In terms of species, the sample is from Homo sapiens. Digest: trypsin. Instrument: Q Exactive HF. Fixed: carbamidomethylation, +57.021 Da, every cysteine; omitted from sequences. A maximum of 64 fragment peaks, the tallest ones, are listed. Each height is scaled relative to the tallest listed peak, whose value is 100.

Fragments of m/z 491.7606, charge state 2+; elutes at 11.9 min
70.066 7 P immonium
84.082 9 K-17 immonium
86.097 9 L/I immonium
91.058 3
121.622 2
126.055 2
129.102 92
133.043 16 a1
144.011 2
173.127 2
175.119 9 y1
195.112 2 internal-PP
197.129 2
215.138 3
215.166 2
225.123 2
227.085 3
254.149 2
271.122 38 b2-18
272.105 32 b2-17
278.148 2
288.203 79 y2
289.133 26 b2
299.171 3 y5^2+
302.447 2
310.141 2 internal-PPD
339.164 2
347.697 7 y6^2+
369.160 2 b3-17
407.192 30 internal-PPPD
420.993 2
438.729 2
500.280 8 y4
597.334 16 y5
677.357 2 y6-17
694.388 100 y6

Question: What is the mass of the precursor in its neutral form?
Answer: (m/z − 1.00728) × 2 = 981.507 Da.

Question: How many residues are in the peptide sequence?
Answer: Length: 8 residues.

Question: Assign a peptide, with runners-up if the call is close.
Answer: CKPPPDIR
Assignment confidence: 0.99
Other contenders: none

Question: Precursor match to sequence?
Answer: Theoretical m/z 491.7606; mass error +0.1 ppm.